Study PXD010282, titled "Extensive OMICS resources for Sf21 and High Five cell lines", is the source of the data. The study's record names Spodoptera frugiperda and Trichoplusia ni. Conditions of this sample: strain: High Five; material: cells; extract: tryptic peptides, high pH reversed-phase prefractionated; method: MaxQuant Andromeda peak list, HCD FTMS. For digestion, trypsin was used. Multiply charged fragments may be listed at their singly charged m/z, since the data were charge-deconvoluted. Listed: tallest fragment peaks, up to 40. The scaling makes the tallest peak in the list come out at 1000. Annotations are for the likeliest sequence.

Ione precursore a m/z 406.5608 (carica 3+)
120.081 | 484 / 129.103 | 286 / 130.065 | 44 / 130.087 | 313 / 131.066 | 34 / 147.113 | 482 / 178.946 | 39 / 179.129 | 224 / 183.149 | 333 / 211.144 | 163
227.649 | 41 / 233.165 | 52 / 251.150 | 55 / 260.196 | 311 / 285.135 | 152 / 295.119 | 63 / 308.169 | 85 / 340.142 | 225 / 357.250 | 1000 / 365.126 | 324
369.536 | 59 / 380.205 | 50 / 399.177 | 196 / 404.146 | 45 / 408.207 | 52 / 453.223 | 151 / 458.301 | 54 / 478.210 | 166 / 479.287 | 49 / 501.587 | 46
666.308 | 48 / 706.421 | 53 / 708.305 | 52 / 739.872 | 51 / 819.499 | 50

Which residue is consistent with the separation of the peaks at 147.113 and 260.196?
A difference of 113.083 is observed; it matches leucine or isoleucine (L/I), residue mass 113.084.

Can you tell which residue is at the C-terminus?
That is lysine (K).

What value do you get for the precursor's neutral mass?
Mass (neutral) 1216.661 Da, computed as (m/z − 1.00728) × 3.

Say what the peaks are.
y1 +K = 147.113; y2 +L = 260.196; y3 +P = 357.250; y3²⁺ = 179.129; y4 +T = 458.301; y6 +FT = 706.421; y7 +I = 819.499; b3 +NFH = 399.177; y1-H2O = 129.103; y1-NH3 = 130.087; internal PL-CO = 183.149; internal PL = 211.144; internal HI = 251.150; internal FH = 285.135; imm(F) = 120.081

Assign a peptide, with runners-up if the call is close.
NFHIFTTPLK
Probability: 99%
Next best: none

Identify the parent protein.
Tether containing UBX domain for GLUT4 isoform X1 (LOC113495775, A0A7E5VQQ9, Trichoplusia ni), residues 406 to 415.

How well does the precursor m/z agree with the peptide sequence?
Since the calculated m/z is 406.5608, the error works out to +0.1 ppm.